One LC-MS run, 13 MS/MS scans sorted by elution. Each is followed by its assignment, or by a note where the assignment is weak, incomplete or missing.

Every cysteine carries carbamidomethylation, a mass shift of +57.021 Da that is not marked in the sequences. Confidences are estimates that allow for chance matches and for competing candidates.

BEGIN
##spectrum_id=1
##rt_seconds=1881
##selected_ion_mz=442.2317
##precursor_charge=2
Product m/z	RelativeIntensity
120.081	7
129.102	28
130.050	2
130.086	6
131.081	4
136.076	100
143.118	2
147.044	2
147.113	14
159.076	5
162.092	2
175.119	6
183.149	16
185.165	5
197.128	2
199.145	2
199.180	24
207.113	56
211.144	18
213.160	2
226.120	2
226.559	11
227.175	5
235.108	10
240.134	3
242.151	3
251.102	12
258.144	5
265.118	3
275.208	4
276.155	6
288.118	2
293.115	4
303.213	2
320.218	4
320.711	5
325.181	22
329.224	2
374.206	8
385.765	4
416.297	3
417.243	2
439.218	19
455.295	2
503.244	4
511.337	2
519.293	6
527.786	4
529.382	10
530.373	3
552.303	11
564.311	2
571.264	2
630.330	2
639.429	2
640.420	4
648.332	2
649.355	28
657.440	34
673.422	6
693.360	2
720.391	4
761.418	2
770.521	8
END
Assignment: YAPLYEK 50% / YAPIYEK 50%
Peak identities (first sequence): y(1) = 147.113, y(2) = 276.155, y(3) = 439.218, y(4) = 552.303, y(5) = 649.355, y(5)^2+ = 325.181, y(6) = 720.391, b(2) = 235.108, y(1)-18 = 129.102, y(1)-17 = 130.086, y(2)-18 = 258.144, a(2) = 207.113, PL-28 internal = 183.149, PL internal = 211.144, YE-28 internal = 265.118, YE internal = 293.115, PLY internal = 374.206, imm. Y = 136.076

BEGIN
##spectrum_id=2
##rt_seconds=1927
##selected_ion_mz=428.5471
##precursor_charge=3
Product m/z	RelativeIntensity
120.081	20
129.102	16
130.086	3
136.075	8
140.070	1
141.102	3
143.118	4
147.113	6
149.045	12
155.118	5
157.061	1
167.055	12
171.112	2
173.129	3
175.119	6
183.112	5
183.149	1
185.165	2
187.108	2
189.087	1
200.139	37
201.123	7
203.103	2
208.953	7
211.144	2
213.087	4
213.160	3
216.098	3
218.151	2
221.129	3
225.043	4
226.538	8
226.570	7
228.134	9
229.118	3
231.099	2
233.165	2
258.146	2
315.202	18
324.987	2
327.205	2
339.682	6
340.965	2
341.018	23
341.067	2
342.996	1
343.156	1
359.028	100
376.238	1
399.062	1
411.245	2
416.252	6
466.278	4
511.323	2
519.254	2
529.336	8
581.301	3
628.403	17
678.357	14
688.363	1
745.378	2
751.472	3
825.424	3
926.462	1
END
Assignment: VEETFPDYKR 95%
Matched intensity: 17%
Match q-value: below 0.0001
Organism: Fervidobacterium pennivorans
Peak identities: y(1) = 175.119, y(3) = 466.278, y(4) = 581.301, y(5) = 678.357, y(5)^2+ = 339.682, y(6) = 825.424, y(7) = 926.462, b(2) = 229.118, y(8)-18^2+ = 519.254, a(2) = 201.123, imm. F = 120.081, imm. Y = 136.075

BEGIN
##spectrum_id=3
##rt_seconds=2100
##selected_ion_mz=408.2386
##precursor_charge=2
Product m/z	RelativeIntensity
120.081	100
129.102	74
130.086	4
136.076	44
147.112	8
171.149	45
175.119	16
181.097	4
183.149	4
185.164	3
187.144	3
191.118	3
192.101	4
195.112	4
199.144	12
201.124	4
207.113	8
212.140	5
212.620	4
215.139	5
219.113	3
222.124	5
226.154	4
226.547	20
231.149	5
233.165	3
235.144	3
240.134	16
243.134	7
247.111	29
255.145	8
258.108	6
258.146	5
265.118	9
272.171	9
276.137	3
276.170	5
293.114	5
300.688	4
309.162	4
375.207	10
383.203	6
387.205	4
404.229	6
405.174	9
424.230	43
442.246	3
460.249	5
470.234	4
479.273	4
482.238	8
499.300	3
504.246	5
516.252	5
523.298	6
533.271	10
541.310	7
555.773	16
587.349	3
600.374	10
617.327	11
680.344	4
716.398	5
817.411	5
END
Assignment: VVIEKPM 80% / something else 20%
Peak identities: y(2) = 247.111, y(3) = 375.207, y(4) = 504.246, y(5) = 617.327, y(6) = 716.398, b(2) = 199.144, a(2) = 171.149

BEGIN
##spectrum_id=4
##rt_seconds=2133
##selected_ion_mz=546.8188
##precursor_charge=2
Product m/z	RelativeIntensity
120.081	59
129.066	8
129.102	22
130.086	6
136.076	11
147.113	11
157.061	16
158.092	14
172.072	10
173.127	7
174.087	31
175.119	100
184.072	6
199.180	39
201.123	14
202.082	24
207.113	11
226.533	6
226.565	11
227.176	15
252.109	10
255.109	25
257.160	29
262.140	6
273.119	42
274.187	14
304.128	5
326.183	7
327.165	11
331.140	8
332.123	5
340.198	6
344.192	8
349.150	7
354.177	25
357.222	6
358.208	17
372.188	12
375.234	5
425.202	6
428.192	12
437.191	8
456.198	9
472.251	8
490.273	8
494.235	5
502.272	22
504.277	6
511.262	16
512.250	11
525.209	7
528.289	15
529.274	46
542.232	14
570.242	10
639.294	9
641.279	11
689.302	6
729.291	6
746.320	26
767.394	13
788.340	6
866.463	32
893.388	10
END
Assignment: IIVKDVYDK 95%
Matched intensity: 18%
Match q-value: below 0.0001
Organism: Fervidobacterium pennivorans
Peak identities: y(1) = 147.113, y(2) = 262.140, y(3) = 425.202, y(5) = 639.294, y(6) = 767.394, y(7) = 866.463, y(8)^2+ = 490.273, b(2) = 227.176, y(1)-18 = 129.102, y(1)-17 = 130.086, a(2) = 199.180, imm. Y = 136.076

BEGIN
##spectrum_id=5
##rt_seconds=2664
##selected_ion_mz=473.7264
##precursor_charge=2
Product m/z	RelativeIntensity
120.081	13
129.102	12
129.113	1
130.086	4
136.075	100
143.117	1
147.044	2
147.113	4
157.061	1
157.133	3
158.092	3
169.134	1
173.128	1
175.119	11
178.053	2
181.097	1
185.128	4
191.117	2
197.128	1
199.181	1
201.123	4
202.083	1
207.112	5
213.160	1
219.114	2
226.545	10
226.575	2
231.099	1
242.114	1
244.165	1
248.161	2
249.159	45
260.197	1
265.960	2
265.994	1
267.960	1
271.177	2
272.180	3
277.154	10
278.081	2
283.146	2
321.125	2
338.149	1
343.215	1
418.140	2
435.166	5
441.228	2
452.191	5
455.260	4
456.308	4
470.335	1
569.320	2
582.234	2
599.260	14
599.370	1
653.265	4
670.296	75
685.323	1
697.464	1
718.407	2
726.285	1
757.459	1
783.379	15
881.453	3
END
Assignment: YLAFNM[Dioxidation]R 90%
Matched intensity: 76%
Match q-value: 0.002
Organism: Fervidobacterium pennivorans
Peak identities: y(1) = 175.119, y(2) = 338.149, y(3) = 452.191, y(4) = 599.260, y(5) = 670.296, y(6) = 783.379, b(2) = 277.154, y(1)-17 = 158.092, y(2)-17 = 321.125, y(3)-17 = 435.166, y(4)-17 = 582.234, y(5)-17 = 653.265, a(2) = 249.159, LA-28 internal = 157.133, LA internal = 185.128, AF-28 internal = 191.117, AF internal = 219.114, NM[Dioxidation] internal = 278.081, imm. F = 120.081, imm. R = 129.113, imm. Y = 136.075

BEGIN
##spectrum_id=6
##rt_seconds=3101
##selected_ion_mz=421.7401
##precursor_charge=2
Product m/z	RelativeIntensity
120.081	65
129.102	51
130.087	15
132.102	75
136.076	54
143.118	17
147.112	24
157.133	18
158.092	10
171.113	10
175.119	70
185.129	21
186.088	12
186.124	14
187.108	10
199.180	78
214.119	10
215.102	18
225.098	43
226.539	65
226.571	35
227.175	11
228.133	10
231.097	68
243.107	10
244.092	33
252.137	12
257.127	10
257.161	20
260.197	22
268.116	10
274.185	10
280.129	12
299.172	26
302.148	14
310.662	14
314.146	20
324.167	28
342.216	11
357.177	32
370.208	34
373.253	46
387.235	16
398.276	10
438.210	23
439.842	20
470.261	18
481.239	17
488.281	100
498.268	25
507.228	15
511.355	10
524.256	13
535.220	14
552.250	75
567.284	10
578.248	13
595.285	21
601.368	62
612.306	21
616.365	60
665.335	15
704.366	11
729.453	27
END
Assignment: LANAQNVL 75% / something else 25%
Peak identities: y(1) = 132.102, b(2) = 185.129, b(3) = 299.172, b(4) = 370.208, b(5) = 498.268, b(6) = 612.306, b(5)-17 = 481.239, b(6)-17 = 595.285, a(2) = 157.133, a(4) = 342.216

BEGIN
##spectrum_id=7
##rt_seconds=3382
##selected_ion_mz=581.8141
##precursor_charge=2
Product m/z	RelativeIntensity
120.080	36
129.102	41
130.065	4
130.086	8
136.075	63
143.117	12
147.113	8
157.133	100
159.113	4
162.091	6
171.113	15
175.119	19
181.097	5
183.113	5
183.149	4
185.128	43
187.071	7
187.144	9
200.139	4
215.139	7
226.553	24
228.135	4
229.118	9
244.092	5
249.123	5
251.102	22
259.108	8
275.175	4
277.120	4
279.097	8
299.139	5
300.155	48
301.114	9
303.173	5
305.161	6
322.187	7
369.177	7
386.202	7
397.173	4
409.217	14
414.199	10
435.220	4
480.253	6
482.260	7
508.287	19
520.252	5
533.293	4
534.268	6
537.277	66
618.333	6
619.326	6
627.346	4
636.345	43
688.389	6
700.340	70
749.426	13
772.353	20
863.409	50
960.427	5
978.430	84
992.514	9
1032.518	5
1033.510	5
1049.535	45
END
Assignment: IGENIQVSRF 99%
Matched intensity: 28%
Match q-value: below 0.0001
Organism: Fervidobacterium pennivorans
Peak identities: y(2) = 322.187, y(3) = 409.217, y(4) = 508.287, y(5) = 636.345, y(6) = 749.426, y(8) = 992.514, y(9) = 1049.535, b(2) = 171.113, b(3) = 300.155, b(4) = 414.199, y(2)-17 = 305.161, y(5)-18 = 618.333, y(9)-17 = 1032.518, b(4)-17 = 397.173, a(2) = 143.117, a(4) = 386.202, GEN internal = 301.114, imm. F = 120.080

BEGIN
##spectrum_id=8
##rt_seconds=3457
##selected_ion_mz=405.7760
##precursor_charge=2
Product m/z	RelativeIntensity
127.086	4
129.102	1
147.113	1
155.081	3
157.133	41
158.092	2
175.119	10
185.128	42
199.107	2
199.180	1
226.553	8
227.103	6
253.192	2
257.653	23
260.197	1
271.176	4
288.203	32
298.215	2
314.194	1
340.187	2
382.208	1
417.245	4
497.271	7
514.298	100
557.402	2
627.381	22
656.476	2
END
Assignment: GPVLAIIK 65% / something else 35%
Peak identities: y(1) = 147.113, y(2) = 260.197, y(5) = 557.402, y(6) = 656.476, b(2) = 155.081, y(1)-18 = 129.102, a(2) = 127.086

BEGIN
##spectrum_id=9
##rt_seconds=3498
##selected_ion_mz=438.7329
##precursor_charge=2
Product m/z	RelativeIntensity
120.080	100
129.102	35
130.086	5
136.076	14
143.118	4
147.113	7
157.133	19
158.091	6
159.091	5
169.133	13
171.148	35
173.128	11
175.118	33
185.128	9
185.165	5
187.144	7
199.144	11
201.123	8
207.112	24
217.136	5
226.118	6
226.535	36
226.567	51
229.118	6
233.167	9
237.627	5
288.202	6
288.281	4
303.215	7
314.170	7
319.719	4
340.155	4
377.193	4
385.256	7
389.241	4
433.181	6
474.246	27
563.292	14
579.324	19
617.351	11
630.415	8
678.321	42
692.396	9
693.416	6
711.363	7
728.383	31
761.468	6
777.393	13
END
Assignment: VVDLW[Dioxidation]GR 85% / something else 15%
Matched intensity: 24%
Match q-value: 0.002
Organism: Fervidobacterium pennivorans
Peak identities: y(1) = 175.118, y(4) = 563.292, y(5) = 678.321, y(6) = 777.393, b(2) = 199.144, b(3) = 314.170, y(1)-17 = 158.091, y(3)-17 = 433.181, a(2) = 171.148, imm. W = 159.091

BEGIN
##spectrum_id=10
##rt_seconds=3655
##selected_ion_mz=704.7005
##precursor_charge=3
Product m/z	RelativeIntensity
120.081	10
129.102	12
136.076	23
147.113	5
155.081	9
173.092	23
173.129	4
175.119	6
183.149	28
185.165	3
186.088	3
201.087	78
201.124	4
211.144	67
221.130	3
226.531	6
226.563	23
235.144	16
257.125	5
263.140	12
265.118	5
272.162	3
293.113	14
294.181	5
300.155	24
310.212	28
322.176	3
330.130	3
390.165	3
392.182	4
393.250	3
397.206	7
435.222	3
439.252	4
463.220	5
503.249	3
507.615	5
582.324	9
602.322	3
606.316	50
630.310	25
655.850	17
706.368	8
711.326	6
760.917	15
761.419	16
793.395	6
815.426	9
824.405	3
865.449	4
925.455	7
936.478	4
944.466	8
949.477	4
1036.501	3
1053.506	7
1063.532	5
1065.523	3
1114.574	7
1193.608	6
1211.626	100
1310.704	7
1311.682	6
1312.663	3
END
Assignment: AEVYEPIVPGLEGKPGEAEK 99%
Matched intensity: 80%
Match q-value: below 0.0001
Organism: Fervidobacterium pennivorans
Peak identities: y(1) = 147.113, y(6) = 630.310, y(8) = 815.426, y(9) = 944.466, y(11) = 1114.574, y(12) = 1211.626, y(12)^2+ = 606.316, y(13) = 1310.704, y(13)^2+ = 655.850, y(15)^2+ = 760.917, b(2) = 201.087, b(3) = 300.155, b(4) = 463.220, y(1)-18 = 129.102, y(12)-18 = 1193.608, a(2) = 173.092, a(3) = 272.162, a(4) = 435.222, PG internal = 155.081, PI-28 internal = 183.149, PI internal = 211.144, VY-28 internal = 235.144, VY internal = 263.140, YE-28 internal = 265.118, YE internal = 293.113, PIV internal = 310.212, EAE internal = 330.130, YEP internal = 390.165, EVY internal = 392.182, PGLE internal = 397.206, EPIV internal = 439.252, YEPI internal = 503.249, PGLEGK internal = 582.324, imm. Y = 136.076, y(15)^2+ M+1 = 761.419

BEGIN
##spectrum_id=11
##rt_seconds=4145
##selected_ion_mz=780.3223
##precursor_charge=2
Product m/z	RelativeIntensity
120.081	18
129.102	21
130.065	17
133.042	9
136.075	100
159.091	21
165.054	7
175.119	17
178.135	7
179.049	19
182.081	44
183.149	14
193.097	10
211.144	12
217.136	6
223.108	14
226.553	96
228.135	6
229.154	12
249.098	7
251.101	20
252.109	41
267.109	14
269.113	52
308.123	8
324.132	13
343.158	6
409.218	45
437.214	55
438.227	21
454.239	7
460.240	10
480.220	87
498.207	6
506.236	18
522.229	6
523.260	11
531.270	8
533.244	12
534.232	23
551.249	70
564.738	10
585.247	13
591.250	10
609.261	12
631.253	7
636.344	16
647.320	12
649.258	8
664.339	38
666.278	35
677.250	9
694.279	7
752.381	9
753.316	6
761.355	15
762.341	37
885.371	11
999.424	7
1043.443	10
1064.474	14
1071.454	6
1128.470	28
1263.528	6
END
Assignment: VM[Oxidation]NHSWGGWGYSY 90% / VMNH[Oxidation]SWGGWGYSY 5%
Matched intensity: 26%
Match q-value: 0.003
Peak identities (first sequence): y(1) = 182.081, y(2) = 269.113, b(4) = 498.207, b(5) = 585.247, b(8) = 885.371, b(9) = 1071.454, b(10) = 1128.470, b(10)^2+ = 564.738, y(2)-18 = 251.101, y(10)-18^2+ = 591.250, b(6)-18 = 753.316, b(10)-64 = 1064.474, GYS internal = 308.123, imm. Y = 136.075, imm. W = 159.091

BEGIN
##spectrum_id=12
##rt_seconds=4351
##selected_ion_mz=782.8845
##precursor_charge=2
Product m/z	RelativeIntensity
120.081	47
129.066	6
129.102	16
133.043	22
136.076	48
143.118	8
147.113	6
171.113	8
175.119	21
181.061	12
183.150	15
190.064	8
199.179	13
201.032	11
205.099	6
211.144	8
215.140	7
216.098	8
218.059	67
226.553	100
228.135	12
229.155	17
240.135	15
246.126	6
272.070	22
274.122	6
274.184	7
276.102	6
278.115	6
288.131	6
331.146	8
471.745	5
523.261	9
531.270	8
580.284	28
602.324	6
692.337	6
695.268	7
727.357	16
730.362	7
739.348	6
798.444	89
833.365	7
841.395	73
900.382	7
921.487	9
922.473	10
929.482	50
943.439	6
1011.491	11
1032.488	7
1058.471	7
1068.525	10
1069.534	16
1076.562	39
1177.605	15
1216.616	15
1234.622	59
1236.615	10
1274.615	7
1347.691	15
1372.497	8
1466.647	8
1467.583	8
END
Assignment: GCIGTFMPVRENLA 99%
Matched intensity: 39%
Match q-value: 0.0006
Organism: Fervidobacterium pennivorans
Peak identities: y(5) = 602.324, y(7) = 798.444, y(8) = 929.482, y(9) = 1076.562, y(10) = 1177.605, y(11) = 1234.622, y(12) = 1347.691, b(2) = 218.059, b(3) = 331.146, y(11)-18 = 1216.616, a(2) = 190.064, imm. F = 120.081, imm. C(cam) = 133.043

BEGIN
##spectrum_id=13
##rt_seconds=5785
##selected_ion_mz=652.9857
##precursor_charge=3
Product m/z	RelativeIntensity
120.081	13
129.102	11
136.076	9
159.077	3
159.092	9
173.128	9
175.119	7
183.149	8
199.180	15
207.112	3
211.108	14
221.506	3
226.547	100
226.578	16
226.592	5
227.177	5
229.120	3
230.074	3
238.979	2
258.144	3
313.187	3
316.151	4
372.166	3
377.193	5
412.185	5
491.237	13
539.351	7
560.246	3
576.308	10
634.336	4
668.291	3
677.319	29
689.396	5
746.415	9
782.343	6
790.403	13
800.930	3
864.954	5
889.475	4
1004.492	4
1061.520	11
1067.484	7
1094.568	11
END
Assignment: VGDNPNANIGDVIWNAMR via the M+1 peak 99%
Matched intensity: 31%
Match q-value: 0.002
Organism: Fervidobacterium pennivorans
Peak identities: y(1) = 175.119, y(3) = 377.193, y(4) = 491.237, y(5) = 677.319, y(6) = 790.403, y(7) = 889.475, y(8) = 1004.492, y(9) = 1061.520, b(7) = 668.291, b(8) = 782.343, b(11) = 1067.484, a(2) = 129.102, WNA internal = 372.166, imm. W = 159.092

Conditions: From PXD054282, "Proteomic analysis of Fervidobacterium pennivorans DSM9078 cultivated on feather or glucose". Sampled organism(s): Fervidobacterium pennivorans DSM 9078. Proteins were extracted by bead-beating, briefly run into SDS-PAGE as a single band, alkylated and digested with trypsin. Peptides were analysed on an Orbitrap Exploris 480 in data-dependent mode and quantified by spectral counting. Protein digestion was performed with trypsin. Analysis was carried out on Orbitrap Exploris 480.